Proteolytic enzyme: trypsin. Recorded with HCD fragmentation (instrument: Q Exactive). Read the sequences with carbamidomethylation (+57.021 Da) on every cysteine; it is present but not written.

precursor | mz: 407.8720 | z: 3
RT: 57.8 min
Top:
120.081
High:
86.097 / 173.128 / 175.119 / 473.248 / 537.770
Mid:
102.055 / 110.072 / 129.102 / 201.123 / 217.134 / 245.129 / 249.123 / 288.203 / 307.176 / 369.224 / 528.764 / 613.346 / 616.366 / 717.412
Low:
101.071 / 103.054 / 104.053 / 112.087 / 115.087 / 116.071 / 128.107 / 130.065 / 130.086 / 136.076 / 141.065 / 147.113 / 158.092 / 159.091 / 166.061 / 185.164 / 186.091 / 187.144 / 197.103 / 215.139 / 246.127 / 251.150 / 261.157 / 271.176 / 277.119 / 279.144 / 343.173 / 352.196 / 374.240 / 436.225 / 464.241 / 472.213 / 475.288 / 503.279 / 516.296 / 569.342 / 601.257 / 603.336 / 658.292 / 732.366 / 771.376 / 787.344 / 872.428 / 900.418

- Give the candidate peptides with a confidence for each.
  FEGREEWLR [high, 99%]

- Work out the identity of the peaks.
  [(86.097, "imm(L/I)"), (102.055, "imm(E)"), (112.087, "imm(R-NH3)"), (120.081, "imm(F)"), (158.092, "y1-NH3"), (159.091, "imm(W)"), (175.119, "y1"), (249.123, "a2"), (271.176, "y2-NH3"), (277.119, "b2"), (288.203, "y2"), (343.173, "int EGR"), (436.225, "y6-NH3++"), (464.241, "y7-H2O++"), (472.213, "int EGRE"), (473.248, "y7++"), (528.764, "y8-H2O++"), (537.770, "y8++"), (732.366, "y5")]

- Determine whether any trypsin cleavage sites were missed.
  No cut occurred after R4, so the count is 1.

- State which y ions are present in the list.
  y1, y2, y5, y7 and y8.